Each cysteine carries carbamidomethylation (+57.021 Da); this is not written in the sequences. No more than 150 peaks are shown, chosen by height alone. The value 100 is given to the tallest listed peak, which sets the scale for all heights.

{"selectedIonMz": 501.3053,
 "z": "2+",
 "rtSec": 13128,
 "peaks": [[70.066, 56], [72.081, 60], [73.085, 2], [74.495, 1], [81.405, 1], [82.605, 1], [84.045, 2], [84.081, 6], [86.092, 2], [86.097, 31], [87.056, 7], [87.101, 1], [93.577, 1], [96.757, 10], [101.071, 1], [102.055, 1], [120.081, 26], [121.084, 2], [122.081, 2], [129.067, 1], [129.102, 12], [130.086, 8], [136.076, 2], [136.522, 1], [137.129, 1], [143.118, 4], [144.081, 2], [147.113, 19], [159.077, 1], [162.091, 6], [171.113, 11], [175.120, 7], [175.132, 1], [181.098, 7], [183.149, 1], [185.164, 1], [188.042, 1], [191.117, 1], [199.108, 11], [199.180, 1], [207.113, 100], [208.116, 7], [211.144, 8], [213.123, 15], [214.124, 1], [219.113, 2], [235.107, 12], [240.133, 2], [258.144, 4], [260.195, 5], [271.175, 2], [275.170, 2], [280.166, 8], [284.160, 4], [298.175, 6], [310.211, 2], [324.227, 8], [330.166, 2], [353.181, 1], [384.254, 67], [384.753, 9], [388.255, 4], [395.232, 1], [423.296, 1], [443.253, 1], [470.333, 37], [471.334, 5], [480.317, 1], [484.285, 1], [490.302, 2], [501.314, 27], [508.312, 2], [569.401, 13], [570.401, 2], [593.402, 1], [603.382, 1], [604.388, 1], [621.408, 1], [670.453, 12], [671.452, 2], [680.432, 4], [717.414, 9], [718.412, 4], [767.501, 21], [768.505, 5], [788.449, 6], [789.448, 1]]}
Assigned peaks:
ion	m/z
imm. P	70.066
imm. V	72.081
imm. V iso1	73.085
imm. K-NH3	84.081
imm. L/I	86.097
imm. L/I iso1	87.101
imm. F	120.081
imm. F iso1	121.084
y1-H2O	129.102
y1-NH3	130.086
y1	147.113
int. PT-CO	171.113
int. PT-H2O	181.098
int. PL-CO	183.149
int. PT	199.108
a2	207.113
a2 iso1	208.116
int. PL	211.144
b2	235.107
y2	260.195
int. PTV-H2O	280.166
int. PTV	298.175
int. VPL	310.211
int. PLI	324.227
y7++	384.254
y7++ iso1	384.753
int. VPLI	423.296
y4	470.333
y4 iso1	471.334
int. PTVPL	508.312
y5	569.401
y5 iso1	570.401
y6	670.453
y6 iso1	671.452
y7	767.501
y7 iso1	768.505
What it could be:
* SFPTVPLIK 99%
Elemental formula: C49H80N10O12
Calculated monoisotopic mass: 1000.5957 Da
Precursor error: +0.3 ppm
Bonds covered: 6 of 8
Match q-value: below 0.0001
Protein match: UTP--glucose-1-phosphate uridylyltransferase (TRIADDRAFT_32175, B3SAK4)
Position in protein: 410-418
Neutral mass: 1000.596 Da

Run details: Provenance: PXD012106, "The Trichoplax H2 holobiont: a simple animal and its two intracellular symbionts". Derived from Trichoplax sp. H2. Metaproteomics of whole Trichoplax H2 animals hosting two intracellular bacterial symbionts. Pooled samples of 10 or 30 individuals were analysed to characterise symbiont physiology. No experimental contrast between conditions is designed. The sample: material: whole animals. Proteolysis: trypsin. Spectra were recorded on Q Exactive using HCD fragmentation.